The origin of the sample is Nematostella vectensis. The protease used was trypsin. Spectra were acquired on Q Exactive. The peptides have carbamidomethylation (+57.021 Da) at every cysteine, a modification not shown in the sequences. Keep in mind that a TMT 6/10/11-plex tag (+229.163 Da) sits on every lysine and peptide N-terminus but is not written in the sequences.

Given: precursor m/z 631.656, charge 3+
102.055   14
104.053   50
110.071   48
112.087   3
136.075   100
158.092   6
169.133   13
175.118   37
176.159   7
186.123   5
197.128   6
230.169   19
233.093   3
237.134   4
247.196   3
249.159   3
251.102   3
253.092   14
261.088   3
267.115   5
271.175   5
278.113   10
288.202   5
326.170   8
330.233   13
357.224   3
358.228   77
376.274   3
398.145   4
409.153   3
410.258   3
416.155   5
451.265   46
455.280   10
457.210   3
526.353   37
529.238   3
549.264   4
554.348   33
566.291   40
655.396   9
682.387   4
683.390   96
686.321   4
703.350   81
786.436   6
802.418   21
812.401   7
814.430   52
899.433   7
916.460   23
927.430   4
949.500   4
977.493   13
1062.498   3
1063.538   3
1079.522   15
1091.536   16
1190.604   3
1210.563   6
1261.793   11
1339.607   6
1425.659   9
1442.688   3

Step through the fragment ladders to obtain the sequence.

The precursor m/z of 631.656 at charge 3+ translates to a neutral mass of 1891.946 Da.

y ladder, read from the C-terminal end, beginning with water plus a proton (19.018):
y1 175.118: +156.100 = R
y2 288.202: +113.084 = L/I
y3 451.265: +163.063 = Y
y4 566.291: +115.026 = D
y5 703.350: +137.059 = H
y6 802.418: +99.068 = V
y7 916.460: +114.042 = N
y8 1079.522: +163.062 = Y
y9 1210.563: +131.041 = M
y10 1339.607: +129.044 = E
Step from the final y ion to the whole peptide (MH+): 553.35 = a stretch that the mass alone does not identify

Series: b; read from: N-terminus; start: a proton (1.007):
b1 358.228: +357.221 = Q with the terminal +229.16
b2 455.280: +97.052 = P
b3 554.348: +99.068 = V
b4 683.390: +129.042 = E
b5 814.430: +131.040 = M
b6 977.493: +163.063 = Y
b7 1091.536: +114.043 = N
b8 1190.604: +99.068 = V
b10 1442.688: +252.084 = perhaps D + H (order unknown)
How far from the last b ion to MH+ minus water? 432.25 = a stretch that the mass alone does not identify

The match is the peptide QPVEMYNVHDYLR. Its calculated mass is 1891.945 Da. These steps cannot tell L from I.

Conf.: secure
Matched peaks:
mz,ion
136.075,imm(Y)
683.390,b4
703.350,y5
358.228,b1
814.430,b5
104.053,imm(M)
110.071,imm(H)
451.265,y3
566.291,y4
526.353,a3
175.118,y1
554.348,b3
916.460,y7
802.418,y6
230.169,tag ion
1091.536,b7
1079.522,y8
102.055,imm(E)
253.092,internal HD
977.493,b6
330.233,a1
169.133,internal PV-CO
278.113,internal YN
455.280,b2
1425.659,b10-NH3
655.396,a4
326.170,internal PVE
899.433,y7-NH3
197.128,internal PV
786.436,a5
158.092,y1-NH3
1339.607,y10
1210.563,y9
288.202,y2
416.155,internal HDY
271.175,y2-NH3
237.134,internal VH
686.321,y5-NH3
549.264,y4-NH3
949.500,a6
1442.688,b10
1063.538,a7
112.087,imm(R-NH3)
529.238,internal HDYL
1190.604,b8
1062.498,y8-NH3
409.153,internal MYN
457.210,internal PVEM
233.093,internal EM-CO
261.088,internal EM